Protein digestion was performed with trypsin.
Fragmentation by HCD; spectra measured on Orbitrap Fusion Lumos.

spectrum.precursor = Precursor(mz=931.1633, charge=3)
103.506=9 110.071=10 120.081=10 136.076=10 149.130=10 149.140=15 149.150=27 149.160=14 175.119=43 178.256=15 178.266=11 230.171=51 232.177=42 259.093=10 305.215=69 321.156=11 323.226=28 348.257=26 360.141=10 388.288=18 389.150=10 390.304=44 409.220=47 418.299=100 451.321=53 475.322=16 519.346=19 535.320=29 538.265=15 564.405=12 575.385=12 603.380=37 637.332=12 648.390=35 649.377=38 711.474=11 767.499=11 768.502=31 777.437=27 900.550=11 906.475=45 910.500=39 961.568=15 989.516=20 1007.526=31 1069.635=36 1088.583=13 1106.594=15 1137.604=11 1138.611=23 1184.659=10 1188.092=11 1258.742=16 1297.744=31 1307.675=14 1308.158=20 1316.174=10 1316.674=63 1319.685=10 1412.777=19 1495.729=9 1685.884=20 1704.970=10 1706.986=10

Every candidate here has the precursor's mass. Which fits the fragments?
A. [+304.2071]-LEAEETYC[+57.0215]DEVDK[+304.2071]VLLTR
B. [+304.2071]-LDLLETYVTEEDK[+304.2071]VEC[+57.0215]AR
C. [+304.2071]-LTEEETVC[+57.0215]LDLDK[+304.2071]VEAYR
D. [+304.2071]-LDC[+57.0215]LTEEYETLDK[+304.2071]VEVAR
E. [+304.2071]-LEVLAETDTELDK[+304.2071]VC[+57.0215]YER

Option C: [+304.2071]-LTEEETVC[+57.0215]LDLDK[+304.2071]VEAYR. Totals of matched b and y ions: 2 for A, 2 for B, 18 for C, 2 for D and 3 for E.

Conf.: firm, 99%
Explained peaks: 418.299 = b1; 305.215 = cleaved tag; 409.220 = y3; 906.475 = b5; 390.304 = a1; 175.119 = y1; 649.377 = y8++; 1069.635 = y6; 648.390 = b3; 1007.526 = b6; 1297.744 = y8; 535.320 = y6++; 777.437 = b4; 989.516 = b6-H2O; 1685.884 = y11; 1412.777 = y9; 519.346 = b2; 538.265 = y4; 1106.594 = b7; 1088.583 = b7-H2O; 637.332 = y5; 321.156 = y2-NH3; 360.141 = internal-TEE; 259.093 = internal-EE; 389.150 = internal-C[+57.0215]LD; 136.076 = Imm-Y; 1184.659 = y7